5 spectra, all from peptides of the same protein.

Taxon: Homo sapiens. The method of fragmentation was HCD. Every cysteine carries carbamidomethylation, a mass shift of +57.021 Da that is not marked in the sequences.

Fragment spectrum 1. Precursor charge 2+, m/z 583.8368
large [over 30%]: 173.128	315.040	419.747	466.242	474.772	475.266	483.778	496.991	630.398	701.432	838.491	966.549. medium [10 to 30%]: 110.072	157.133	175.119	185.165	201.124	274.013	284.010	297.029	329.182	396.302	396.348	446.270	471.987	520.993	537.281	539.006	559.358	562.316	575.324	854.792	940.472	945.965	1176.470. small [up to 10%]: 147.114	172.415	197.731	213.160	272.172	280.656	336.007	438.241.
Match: TVQHAALSALR
Posterior probability: 99%
Annotation: y1 at 175.119, y4 at 446.270, y5 at 559.358, y6 at 630.398, y7 at 701.432, y8 at 838.491, y8^2+ at 419.747, y9 at 966.549, y9^2+ at 483.778, b2 at 201.124, b3 at 329.182, b4 at 466.242, b5 at 537.281, y9-H2O^2+ at 474.772, y9-NH3^2+ at 475.266, a2 at 173.128, precursor-NH3^2+ at 575.324, imm. H at 110.072

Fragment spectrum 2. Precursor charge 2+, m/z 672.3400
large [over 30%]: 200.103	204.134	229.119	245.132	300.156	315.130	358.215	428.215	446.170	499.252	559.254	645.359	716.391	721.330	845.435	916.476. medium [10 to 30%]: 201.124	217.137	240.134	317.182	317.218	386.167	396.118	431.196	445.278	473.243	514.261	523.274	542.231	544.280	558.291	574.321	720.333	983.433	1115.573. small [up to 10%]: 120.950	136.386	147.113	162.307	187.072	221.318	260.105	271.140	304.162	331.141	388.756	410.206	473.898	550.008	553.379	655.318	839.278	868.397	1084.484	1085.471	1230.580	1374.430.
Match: IDAQAEAAEQLGK
Posterior probability: 90%
Annotation: y1 at 147.113, y2 at 204.134, y3 at 317.218, y4 at 445.278, y5 at 574.321, y6 at 645.359, y7 at 716.391, y8 at 845.435, y9 at 916.476, y11 at 1115.573, y11^2+ at 558.291, b2 at 229.119, b3 at 300.156, b4 at 428.215, b5 at 499.252, y10-NH3^2+ at 514.261, b4-H2O at 410.206, a2 at 201.124, internal DA at 187.072, internal AQ at 200.103, internal AQA at 271.140, internal DAQ at 315.130, internal DAQA at 386.167

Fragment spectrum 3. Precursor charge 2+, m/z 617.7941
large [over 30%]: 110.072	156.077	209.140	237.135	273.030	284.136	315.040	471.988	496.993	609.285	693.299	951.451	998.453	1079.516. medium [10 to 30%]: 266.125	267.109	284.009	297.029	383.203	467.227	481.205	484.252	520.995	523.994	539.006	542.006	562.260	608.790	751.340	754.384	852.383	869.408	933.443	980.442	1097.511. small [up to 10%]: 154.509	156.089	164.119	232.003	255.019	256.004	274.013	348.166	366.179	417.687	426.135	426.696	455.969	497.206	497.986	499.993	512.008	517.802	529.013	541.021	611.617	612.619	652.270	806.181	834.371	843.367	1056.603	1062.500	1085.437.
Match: HVEDGNVTVQH
Posterior probability: 99%
Annotation: y1 at 156.077, y2 at 284.136, y3 at 383.203, y4 at 484.252, y7 at 754.384, y8 at 869.408, y9 at 998.453, y10 at 1097.511, b2 at 237.135, b3 at 366.179, b4 at 481.205, b6 at 652.270, b7 at 751.340, b8 at 852.383, b8^2+ at 426.696, b9 at 951.451, b10 at 1079.516, y2-H2O at 266.125, y2-NH3 at 267.109, y4-NH3 at 467.227, y9-H2O at 980.442, b3-H2O at 348.166, b8-H2O at 834.371, b8-H2O^2+ at 417.687, b9-H2O at 933.443, a2 at 209.140, precursor-H2O^2+ at 608.790, precursor-NH3^2+ at 609.285, imm. H at 110.072

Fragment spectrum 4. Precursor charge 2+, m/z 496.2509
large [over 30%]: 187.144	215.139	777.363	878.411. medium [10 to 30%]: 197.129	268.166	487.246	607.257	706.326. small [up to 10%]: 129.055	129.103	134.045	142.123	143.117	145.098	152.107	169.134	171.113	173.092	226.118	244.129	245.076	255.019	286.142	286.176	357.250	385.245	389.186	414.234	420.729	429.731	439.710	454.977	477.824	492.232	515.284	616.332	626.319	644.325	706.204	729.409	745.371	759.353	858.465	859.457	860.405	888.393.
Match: ITAVDKTED
Posterior probability: 99%
Annotation: y1 at 134.045, y4 at 492.232, y5 at 607.257, y6 at 706.326, y7 at 777.363, y7^2+ at 389.186, y8 at 878.411, y8^2+ at 439.710, b2 at 215.139, b3 at 286.176, b4 at 385.245, b7 at 729.409, b8 at 858.465, b8^2+ at 429.731, y2-H2O at 245.076, y7-H2O at 759.353, y8-H2O at 860.405, b2-H2O at 197.129, b3-H2O at 268.166, b8-H2O^2+ at 420.729, a2 at 187.144, a4 at 357.250, precursor-H2O^2+ at 487.246, internal AV-CO at 143.117, internal TA-CO at 145.098, internal AV at 171.113, internal TA at 173.092, internal DK at 244.129, internal AVD at 286.142, internal AVDK at 414.234

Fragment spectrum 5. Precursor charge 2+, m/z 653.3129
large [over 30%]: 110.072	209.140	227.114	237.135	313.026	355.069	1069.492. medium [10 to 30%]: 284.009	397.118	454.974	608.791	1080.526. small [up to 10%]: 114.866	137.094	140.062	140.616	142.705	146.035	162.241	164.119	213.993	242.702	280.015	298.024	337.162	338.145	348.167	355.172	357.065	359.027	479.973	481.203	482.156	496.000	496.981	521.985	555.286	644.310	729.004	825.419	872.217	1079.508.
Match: HVEDGNVTVQHA
Posterior probability: 99%
Annotation: y2 at 227.114, y3 at 355.172, y5 at 555.286, y8 at 825.419, y10 at 1069.492, b2 at 237.135, b4 at 481.203, b10 at 1079.508, b11^2+ at 608.791, y3-H2O at 337.162, y3-NH3 at 338.145, b3-H2O at 348.167, a2 at 209.140, precursor-H2O^2+ at 644.310, imm. H at 110.072

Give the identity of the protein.
Rap1 GTPase-GDP dissociation stimulator 1 (RAP1GDS1, P52306).

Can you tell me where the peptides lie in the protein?
ITAVDKTED (13-21), HVEDGNVTVQH (369-379), HVEDGNVTVQHA (369-380), TVQHAALSALR (376-386), IDAQAEAAEQLGK (430-442).

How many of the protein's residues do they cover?
Residues covered: 40; residues in the protein: 607; coverage: 7%.